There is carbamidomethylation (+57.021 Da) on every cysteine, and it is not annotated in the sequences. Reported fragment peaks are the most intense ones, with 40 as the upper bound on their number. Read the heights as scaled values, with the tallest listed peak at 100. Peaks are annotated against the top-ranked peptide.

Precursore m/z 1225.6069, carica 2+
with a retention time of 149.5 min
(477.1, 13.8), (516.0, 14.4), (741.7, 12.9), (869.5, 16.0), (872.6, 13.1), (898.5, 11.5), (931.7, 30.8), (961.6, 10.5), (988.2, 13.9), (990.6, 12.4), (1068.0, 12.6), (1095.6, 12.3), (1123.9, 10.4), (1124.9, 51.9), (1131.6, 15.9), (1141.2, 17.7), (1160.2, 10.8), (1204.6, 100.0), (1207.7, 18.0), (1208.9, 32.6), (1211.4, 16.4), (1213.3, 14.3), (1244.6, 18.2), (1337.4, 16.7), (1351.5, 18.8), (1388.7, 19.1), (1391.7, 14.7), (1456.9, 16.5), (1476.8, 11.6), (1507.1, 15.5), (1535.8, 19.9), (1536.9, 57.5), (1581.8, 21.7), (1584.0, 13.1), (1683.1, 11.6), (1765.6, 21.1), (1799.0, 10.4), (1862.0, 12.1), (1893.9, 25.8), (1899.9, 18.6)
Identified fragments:
* 1581.8 = y13
* 1683.1 = y14
* 898.5 = y15++
* 869.5 = b8
* 1095.6 = b10
* 1208.9 = b11
* 1536.9 = b14
* 1799.0 = b16
Possible identities:
#1 (carb)-AQEGEPLTPELLTNVYYDLNK - weak
Measured neutral mass: 2449.199 Da

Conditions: The sample was obtained from Bacillus subtilis subsp. subtilis str. 168. Proteins were proteolysed with trypsin. The method of fragmentation was CID. Fragment tolerance: 0.5 m/z.